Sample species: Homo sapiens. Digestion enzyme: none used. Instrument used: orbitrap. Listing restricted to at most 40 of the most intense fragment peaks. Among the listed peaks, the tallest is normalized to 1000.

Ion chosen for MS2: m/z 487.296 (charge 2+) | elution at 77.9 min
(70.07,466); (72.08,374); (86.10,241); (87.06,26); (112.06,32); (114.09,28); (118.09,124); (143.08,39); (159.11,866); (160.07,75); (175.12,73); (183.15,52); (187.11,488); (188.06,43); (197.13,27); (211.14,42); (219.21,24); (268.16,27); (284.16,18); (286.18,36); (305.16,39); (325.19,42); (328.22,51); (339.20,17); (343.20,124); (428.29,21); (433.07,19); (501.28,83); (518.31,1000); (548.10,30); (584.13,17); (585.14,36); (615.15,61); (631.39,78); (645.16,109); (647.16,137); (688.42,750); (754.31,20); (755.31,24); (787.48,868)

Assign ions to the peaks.
175.12  y(1)
518.31  y(4)
631.39  y(5)
688.42  y(6)
787.48  y(7)
187.11  b(2)
286.18  b(3)
343.20  b(4)
305.16  y(2)-17
501.28  y(4)-17
268.16  b(3)-18
325.19  b(4)-18
159.11  a(2)
183.15  IP-28 internal
197.13  PV internal
211.14  IP internal
70.07  Imm-P
72.08  Imm-V
86.10  Imm-L/I

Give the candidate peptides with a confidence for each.
SVVGIPVFR
Probability: 99%
Other candidates: none close

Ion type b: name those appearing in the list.
b2, b3 and b4.

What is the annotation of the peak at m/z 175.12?
The peak at m/z 175.12 comes from y(1), that is, the last residue (R), charge 1+.

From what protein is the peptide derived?
U6 snRNA (guanine-N(2))-methyltransferase THUMPD2 (THUMPD2, Q9BTF0), residues 260 to 268.